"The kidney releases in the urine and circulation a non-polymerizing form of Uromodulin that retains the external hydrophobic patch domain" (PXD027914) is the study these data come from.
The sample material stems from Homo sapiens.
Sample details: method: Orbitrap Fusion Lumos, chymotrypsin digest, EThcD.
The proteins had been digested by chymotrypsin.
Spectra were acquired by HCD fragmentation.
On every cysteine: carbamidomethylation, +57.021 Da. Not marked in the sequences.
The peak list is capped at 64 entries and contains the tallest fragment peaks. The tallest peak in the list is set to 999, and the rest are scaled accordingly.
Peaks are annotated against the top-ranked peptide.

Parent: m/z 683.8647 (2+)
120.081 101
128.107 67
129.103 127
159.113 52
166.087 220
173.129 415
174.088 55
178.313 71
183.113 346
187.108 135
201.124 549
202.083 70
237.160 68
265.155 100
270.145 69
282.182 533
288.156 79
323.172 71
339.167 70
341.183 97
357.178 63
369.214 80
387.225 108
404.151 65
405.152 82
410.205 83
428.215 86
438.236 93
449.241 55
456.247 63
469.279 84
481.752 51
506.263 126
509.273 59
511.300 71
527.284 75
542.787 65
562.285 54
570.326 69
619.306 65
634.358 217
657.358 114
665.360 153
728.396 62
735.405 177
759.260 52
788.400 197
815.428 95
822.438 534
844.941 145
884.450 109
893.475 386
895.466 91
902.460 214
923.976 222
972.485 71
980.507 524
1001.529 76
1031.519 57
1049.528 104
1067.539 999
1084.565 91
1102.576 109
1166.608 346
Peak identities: y_1 +F 166.087 | y_2 +V 265.155 | y_4 +PS 449.241 | y_5 +G 506.263 | y_6 +K 634.358 | y_7 +T 735.405 | y_8 +S 822.438 | y_9 +A 893.475 | y_10 +S 980.507 | y_11 +S 1067.539 | y_12 +V 1166.608 | b_2 +VT 201.124 | b_4 +VS 387.225 | b_12 1102.576 | y_9-H2O++ 438.236 | y_10-H2O++ 481.752 | y_11-H2O 1049.528 | b_2-H2O 183.113 | b_3-H2O 282.182 | b_4-H2O 369.214 | b_5-H2O 456.247 | b_6-H2O 527.284 | b_12-H2O 1084.565 | b_12-H2O++ 542.787 | a_2 173.129 | int VS-CO 159.113 | int VS 187.108 | int TVS-H2O 270.145 | int TVS 288.156 | int GPSV 341.183 | imm(F) 120.081
Putative peptide: VTVSSASTKGPSVF
Probability correct: 0.99
Mods: none
Intensity explained: 69%
Bond coverage: 11 of 13
Protein match: Immunoglobulin gamma-1 heavy chain (P0DOX5)
Location: 115-128
Neutral mass: 1365.715 Da